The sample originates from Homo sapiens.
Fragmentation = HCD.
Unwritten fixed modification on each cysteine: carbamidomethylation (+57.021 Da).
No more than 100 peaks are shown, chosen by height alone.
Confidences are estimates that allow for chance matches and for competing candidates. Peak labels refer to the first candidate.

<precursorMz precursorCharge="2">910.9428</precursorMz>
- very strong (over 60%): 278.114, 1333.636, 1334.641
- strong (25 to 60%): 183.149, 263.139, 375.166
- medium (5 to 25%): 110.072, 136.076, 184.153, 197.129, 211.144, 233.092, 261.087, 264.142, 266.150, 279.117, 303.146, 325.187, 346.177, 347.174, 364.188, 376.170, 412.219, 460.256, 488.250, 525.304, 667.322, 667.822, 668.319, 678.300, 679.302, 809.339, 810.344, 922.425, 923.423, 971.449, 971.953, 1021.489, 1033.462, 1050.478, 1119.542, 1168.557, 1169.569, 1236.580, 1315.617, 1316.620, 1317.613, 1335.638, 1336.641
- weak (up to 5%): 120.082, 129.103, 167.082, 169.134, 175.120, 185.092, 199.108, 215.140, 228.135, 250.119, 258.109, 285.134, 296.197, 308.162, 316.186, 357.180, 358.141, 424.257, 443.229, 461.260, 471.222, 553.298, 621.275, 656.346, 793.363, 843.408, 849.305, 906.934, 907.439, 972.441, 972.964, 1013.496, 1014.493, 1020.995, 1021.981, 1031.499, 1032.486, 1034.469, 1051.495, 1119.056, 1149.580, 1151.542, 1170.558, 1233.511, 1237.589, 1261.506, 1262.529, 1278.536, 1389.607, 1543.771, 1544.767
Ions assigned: 303.146 -> y2 | 621.275 -> y5 | 678.300 -> y6 | 809.339 -> y7 | 922.425 -> y8 | 1050.478 -> y9 | 1236.580 -> y11 | 1333.636 -> y12 | 667.322 -> y12++ | 1543.771 -> y14 | 278.114 -> b2 | 375.166 -> b3 | 488.250 -> b4 | 285.134 -> y2-H2O | 1033.462 -> y9-NH3 | 1315.617 -> y12-H2O | 1316.620 -> y12-NH3 | 261.087 -> b2-NH3 | 358.141 -> b3-NH3 | 471.222 -> b4-NH3 | 250.119 -> a2 | 347.174 -> a3 | 460.256 -> a4 | 167.082 -> PS-H2O internal | 183.149 -> PI-CO internal | 185.092 -> PS internal | 211.144 -> PI internal | 228.135 -> VQ internal | 325.187 -> NPI internal | 412.219 -> PSVQ internal | 525.304 -> PSVQL internal | 656.346 -> PSVQLM internal | 110.072 -> imm. H | 120.082 -> imm. F | 136.076 -> imm. Y | 184.153 -> PI-CO internal M+1 | 279.117 -> b2 M+1 | 376.170 -> b3 M+1 | 461.260 -> a4 M+1 | 667.822 -> y12++ M+1 | 668.319 -> y12++ M+2 | 679.302 -> y6 M+1 | 810.344 -> y7 M+1 | 923.423 -> y8 M+1 | 1034.469 -> y9-NH3 M+1 | 1237.589 -> y11 M+1 | 1317.613 -> y12-NH3 M+1 | 1334.641 -> y12 M+1 | 1335.638 -> y12 M+2 | 1336.641 -> y12 M+3 | 1544.767 -> y14 M+1
Putative IDs:
- YNPIPSVQLMGNGFHF | near certain
Calculated monoisotopic mass: 1819.8716 Da; Precursor error: -0.3 ppm; Source protein: Complement component C6 (C6, P13671); Taxon: Homo sapiens; Observed mass: 1819.871 Da; Residues whose order the peaks leave open: Y1-N2, S6-V7, N12-F14, H15-F16